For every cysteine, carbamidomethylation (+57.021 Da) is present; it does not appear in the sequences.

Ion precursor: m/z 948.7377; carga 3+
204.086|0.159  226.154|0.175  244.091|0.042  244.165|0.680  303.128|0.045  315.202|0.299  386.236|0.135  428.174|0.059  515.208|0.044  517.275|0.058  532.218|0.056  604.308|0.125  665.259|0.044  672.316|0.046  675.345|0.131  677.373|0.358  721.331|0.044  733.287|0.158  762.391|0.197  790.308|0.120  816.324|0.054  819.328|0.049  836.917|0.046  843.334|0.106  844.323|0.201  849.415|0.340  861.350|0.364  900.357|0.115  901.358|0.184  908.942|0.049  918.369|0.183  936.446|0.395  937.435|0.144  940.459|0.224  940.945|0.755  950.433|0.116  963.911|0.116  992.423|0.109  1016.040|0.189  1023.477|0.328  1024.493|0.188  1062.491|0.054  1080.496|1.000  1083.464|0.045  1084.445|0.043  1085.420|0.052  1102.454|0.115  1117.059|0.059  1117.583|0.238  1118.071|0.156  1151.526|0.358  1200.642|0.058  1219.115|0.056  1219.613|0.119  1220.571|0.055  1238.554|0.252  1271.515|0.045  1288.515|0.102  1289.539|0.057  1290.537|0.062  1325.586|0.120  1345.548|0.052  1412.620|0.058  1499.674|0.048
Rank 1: VAGGSCSNGAGPSGEGSSSSAGSSSSASMAAPK, probability 99%
Theoretical neutral mass: 2843.1934 Da
Error: -0.7 ppm
Explained intensity: 68%
Bond coverage: 23 of 32
Source protein: Tetratricopeptide SHNi-TPR domain-containing protein (100121842, A0A7M7GFB5)
Protein positions: 371-403
What each peak is:
226.154 y2-H2O
244.091 GEG internal
244.165 y2
303.128 SSAG internal
315.202 y3
386.236 y4
428.174 PSGEG internal
515.208 PSGEGS internal
517.275 y5
532.218 b6
604.308 y6
675.345 y7
733.287 b8
762.391 y8
790.308 b9
843.334 b10-H2O
844.323 b10-NH3
849.415 y9
861.350 b10
900.357 b11-H2O
901.358 b11-NH3
918.369 b11
936.446 y10
963.911 y22++
992.423 y23++
1023.477 y11
1062.491 y12-H2O
1080.496 y12
1084.445 b13-H2O
1085.420 b13-NH3
1102.454 b13
1151.526 y13
1220.571 y14-H2O
1238.554 y14
1271.515 b15-NH3
1288.515 b15
1325.586 y15
1345.548 b16
1412.620 y16
1499.674 y17

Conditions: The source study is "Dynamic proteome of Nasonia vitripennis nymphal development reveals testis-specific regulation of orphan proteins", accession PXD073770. Biological source: Nasonia vitripennis. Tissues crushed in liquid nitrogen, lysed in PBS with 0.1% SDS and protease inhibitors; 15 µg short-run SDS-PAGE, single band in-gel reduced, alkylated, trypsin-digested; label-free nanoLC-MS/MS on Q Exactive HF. For digestion, trypsin was used. Data were collected on Q Exactive HF.